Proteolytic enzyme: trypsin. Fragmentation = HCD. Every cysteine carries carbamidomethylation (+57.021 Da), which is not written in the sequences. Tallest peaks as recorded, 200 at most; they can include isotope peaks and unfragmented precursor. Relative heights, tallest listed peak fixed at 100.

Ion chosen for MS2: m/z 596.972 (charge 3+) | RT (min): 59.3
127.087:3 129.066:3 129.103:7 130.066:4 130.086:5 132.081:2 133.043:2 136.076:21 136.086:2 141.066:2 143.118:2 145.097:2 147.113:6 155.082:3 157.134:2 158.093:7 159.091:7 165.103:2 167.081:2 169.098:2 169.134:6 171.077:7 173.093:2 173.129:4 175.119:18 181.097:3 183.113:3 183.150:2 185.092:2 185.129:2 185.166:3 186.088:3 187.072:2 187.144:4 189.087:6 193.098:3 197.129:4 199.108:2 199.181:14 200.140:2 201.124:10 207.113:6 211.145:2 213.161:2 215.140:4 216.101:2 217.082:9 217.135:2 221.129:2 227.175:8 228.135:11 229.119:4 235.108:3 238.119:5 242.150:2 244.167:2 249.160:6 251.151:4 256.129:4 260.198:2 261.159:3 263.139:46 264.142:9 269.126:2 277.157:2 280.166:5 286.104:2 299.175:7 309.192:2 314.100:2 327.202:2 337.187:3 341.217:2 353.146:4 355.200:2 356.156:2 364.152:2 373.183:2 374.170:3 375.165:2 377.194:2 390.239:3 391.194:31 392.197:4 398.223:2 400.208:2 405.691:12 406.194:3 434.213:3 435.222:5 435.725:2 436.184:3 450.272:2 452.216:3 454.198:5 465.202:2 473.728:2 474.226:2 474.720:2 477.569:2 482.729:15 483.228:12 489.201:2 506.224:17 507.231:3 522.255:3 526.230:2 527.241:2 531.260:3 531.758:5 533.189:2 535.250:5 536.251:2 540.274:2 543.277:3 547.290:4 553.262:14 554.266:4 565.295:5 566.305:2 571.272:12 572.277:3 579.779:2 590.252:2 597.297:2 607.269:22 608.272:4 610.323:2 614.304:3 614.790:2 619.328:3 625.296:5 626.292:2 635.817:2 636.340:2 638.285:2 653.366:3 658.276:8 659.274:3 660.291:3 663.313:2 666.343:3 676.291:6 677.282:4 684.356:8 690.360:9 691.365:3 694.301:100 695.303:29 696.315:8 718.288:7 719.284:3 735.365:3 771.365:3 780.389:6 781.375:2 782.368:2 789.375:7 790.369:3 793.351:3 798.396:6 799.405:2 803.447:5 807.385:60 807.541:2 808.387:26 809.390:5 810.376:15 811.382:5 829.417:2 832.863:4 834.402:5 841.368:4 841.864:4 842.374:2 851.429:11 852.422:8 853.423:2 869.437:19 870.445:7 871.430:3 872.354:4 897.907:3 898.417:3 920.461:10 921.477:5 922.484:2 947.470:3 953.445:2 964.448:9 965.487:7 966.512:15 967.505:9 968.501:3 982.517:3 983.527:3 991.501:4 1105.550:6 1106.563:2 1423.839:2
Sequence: TDGPTVINALISTDSER - very strong
Formula: C74H125N21O30
Theoretical neutral mass: 1787.8901 Da
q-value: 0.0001
Observed mass: 1787.894 Da
Fragment annotation: 694.30 [y6], 807.39 [y7], 391.19 [y3], 695.30 [y6 13C], 808.39 [y7 13C], 607.27 [y5], 869.44 [b9], 175.12 [y1], 506.22 [y4], 199.18 [int LI-CO], 553.26 [b6-H2O], 571.27 [b6], 851.43 [b9-H2O], 228.14 [int IN], 201.12 [int TV], 920.46 [y8], 217.08 [b2], 227.18 [int LI], 684.36 [b7], 870.45 [b9 13C], 158.09 [y1-NH3], 789.38 [y7-H2O], 965.49 [b10-NH3], 798.40 [b8], 189.09 [a2], 1105.55 [y10], 676.29 [y6-H2O], 780.39 [b8-H2O], 809.39 [y7 13C2], 454.20 [b5-H2O], 238.12 [int GPT-H2O], 991.50 [y9], 554.27 [b6-H2O 13C], 256.13 [int GPT], 608.27 [y5 13C], 392.20 [y3 13C], 353.15 [b4-H2O], 173.13 [int TV-CO], 155.08 [int GP], 374.17 [y3-NH3], 982.52 [b10], 183.11 [int TV-H2O], 186.09 [int NA], 983.53 [b10 13C], 185.17 [int VI-CO], 507.23 [y4 13C], 543.28 [a6], 127.09 [int GP-CO], 572.28 [b6 13C], 666.34 [b7-H2O], 181.10 [int PT-H2O], 157.13 [int AL-CO], 373.18 [y3-H2O], 200.14 [int IN-CO], 799.41 [b8 13C], 327.20 [int VIN], 185.13 [int AL], 781.38 [b8-NH3], 355.20 [int GPTV], 199.11 [int PT], 213.16 [int VI]